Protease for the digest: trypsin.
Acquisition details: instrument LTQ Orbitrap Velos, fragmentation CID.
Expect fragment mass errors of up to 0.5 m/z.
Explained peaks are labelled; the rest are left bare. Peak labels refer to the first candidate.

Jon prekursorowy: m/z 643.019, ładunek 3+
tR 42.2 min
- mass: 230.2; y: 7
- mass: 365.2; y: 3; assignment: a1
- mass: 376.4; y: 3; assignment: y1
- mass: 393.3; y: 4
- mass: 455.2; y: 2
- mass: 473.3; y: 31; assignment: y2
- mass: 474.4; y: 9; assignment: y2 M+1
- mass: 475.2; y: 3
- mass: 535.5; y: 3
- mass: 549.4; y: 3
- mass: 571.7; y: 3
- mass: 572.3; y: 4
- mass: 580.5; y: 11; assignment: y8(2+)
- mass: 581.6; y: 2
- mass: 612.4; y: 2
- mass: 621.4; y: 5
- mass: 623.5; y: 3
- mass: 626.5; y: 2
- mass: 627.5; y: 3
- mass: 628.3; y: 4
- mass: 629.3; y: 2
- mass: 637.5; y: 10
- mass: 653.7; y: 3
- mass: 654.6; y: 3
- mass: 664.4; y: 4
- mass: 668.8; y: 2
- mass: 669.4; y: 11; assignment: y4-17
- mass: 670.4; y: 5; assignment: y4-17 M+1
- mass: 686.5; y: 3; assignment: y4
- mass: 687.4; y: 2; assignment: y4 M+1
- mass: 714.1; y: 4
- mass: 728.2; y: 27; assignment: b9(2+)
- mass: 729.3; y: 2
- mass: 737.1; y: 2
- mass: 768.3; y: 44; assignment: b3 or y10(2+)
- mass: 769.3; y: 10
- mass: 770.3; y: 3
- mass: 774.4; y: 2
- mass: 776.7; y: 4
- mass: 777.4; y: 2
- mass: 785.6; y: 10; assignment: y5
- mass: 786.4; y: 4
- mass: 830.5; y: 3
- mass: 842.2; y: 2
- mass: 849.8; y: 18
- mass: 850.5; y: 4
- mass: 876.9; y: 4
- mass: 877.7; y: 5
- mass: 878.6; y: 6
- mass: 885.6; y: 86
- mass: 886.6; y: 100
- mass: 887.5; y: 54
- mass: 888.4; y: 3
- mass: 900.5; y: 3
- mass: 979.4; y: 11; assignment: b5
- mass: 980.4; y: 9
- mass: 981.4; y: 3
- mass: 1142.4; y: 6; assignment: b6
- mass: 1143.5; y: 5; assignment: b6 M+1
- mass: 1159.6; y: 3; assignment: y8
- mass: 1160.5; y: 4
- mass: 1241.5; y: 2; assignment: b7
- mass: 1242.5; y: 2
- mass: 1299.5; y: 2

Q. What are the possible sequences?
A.
- [TMT6plex]-YC[Nethylmaleimide]FPNYVGRPK[TMT6plex] | confident, 99%

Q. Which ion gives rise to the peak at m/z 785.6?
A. You are looking at y5 at m/z 785.6, which corresponds to the last 5 residues (VGRPK), charge 1+.

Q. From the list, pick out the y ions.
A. y1, y2, y4, y5 and y8.

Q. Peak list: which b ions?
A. b5, b6, b7 and b9.